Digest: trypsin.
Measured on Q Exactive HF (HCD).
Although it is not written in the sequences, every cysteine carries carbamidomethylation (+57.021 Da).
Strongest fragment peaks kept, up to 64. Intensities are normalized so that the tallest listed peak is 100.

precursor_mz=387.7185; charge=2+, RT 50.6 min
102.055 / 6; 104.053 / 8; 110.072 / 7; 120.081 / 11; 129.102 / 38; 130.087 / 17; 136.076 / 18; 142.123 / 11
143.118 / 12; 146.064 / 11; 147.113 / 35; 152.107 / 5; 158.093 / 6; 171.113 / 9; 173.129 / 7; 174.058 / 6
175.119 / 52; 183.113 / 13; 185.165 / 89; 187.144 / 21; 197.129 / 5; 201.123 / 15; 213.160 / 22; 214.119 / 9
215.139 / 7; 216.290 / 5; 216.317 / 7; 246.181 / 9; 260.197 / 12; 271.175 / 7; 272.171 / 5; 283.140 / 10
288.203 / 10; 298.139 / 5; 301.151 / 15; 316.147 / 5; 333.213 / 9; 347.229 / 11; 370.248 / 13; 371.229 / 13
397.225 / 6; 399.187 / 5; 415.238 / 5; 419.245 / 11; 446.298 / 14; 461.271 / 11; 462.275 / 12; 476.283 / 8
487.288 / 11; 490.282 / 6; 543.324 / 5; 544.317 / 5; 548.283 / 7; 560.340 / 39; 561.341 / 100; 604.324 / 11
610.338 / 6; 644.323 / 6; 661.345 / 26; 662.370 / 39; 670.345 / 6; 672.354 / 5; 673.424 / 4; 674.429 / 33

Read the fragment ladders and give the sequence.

The precursor ion at m/z 387.7185 carries charge 2+, so its neutral mass is 773.422 Da.

Beginning at water plus a proton (19.018), read the y ions from the C-terminus:
y1 175.119: +156.101 = R
y2 288.203: +113.084 = L/I
y3 419.245: +131.042 = M
y4 490.282: +71.037 = A
y5 604.324: +114.042 = N
y6 661.345: +57.021 = G
The last y ion falls 113.08 short of MH+, which corresponds to L/I

Assigned peptide LGNAMLR, theoretical mass 773.422 Da. The ladders do not distinguish L from I.

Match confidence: 99%
Fragment assignments: 104.053 imm(M), 143.118 a2, 158.093 y1-NH3, 171.113 b2, 175.119 y1, 271.175 y2-NH3, 288.203 y2, 419.245 y3, 490.282 y4, 604.324 y5, 644.323 y6-NH3, 661.345 y6